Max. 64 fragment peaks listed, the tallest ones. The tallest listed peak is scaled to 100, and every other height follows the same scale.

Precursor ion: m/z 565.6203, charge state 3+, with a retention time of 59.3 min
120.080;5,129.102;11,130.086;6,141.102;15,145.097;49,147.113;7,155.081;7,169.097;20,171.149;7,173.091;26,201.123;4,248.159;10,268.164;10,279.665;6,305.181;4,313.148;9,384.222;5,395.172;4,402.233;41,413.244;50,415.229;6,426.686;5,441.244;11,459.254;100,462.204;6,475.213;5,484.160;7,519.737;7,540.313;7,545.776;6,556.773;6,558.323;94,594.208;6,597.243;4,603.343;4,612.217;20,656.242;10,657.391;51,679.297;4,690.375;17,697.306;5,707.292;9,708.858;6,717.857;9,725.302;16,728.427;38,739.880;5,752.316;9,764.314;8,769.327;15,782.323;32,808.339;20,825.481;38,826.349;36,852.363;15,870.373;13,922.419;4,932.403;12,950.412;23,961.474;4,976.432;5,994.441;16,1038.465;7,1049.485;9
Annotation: 129.102 -> y(1)-H2O+, 130.086 -> y(1)-NH3+, 141.102 -> internal PA-CO, 145.097 -> a(2)+, 147.113 -> y(1)+, 155.081 -> b(2)-H2O+, 169.097 -> internal PA, 173.091 -> b(2)+, 201.123 -> internal SI, 248.159 -> y(2)+, 268.164 -> internal PAV, 279.665 -> y(6)++, 305.181 -> y(3)+, 313.148 -> internal GPGT, 384.222 -> y(4)-H2O+, 402.233 -> y(4)+, 413.244 -> y(9)++, 441.244 -> y(5)-H2O+, 459.254 -> y(5)+, 540.313 -> y(6)-H2O+, 558.323 -> y(6)+, 656.242 -> b(7)+, 657.391 -> y(7)+, 728.427 -> y(8)+, 769.327 -> b(8)+, 825.481 -> y(9)+, 852.363 -> b(9)-H2O+, 870.373 -> b(9)+, 1038.465 -> b(11)+
First choice: TASGSIDITPAVVGPGTK and an aluminium ion in place of three protons (+23.958 Da), position not fixed by the fragments, 90%
Source protein: Uncharacterized protein (NVIE_016740, A0A060HS03)
Measured neutral mass: 1693.839 Da

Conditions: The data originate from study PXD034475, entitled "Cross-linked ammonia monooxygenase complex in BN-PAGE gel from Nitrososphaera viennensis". Sample: Nitrososphaera viennensis EN76. Conditions of this sample: strain: EN76; material: membrane protein complex (ammonia monooxygenase band); treatment: DSSO cross-linking; medium: freshwater medium with ammonium chloride and pyruvate, continuous culture; extract: DDM membrane extract, BN-PAGE band 7. Protease: trypsin. Fragmentation: HCD; instrument: Q Exactive HF.